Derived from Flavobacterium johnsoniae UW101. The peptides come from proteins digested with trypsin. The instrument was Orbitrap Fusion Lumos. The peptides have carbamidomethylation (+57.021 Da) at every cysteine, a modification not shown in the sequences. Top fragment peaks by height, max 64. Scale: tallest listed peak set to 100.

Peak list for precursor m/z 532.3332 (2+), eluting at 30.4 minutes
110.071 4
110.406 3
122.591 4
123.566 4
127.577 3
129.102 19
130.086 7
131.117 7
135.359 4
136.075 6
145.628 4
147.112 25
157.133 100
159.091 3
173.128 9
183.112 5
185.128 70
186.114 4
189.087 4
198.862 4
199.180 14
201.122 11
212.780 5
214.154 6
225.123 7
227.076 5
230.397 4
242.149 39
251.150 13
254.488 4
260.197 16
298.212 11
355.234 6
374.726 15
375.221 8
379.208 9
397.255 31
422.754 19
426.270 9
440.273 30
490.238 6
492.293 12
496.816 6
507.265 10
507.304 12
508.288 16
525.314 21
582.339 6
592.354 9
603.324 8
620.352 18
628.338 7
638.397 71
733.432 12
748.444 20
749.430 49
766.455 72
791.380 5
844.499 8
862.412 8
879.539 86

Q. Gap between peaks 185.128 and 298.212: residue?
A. The spacing of 113.084 matches leucine or isoleucine (L/I), whose residue mass is 113.084.

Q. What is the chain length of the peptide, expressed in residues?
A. It contains 9 residues.

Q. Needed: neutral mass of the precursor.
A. Using (m/z − 1.00728) × 2, the mass is 1062.652 Da.

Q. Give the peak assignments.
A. y1 (147.112), y2 (260.197), y3 (397.255), y4 (525.314), y5 (638.397), y6 (766.455), y7 (879.539), y7++ (440.273), y8++ (496.816), b2 (185.128), b3 (298.212), b4 (426.270), y1-H2O (129.102), y1-NH3 (130.086), y4-H2O (507.304), y4-NH3 (508.288), y6-NH3 (749.430), y6-NH3++ (375.221), a2 (157.133), int(IQ-CO) (214.154), int(IQ) (242.149), int(HL) (251.150), int(LIQ) (355.234), int(LQH) (379.208), int(LQHL) (492.293), int(QLQH) (507.265), imm(H) (110.071)

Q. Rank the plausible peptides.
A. ALIQLQHLK
Estimated confidence: 0.99

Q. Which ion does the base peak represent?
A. m/z 157.133 is assigned as a2, that is, the first 2 residues (AL), charge 1+, minus CO.

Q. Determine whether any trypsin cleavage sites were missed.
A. No missed sites.

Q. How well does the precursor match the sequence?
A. Using the theoretical m/z of 532.3348, one obtains an error of -2.9 ppm.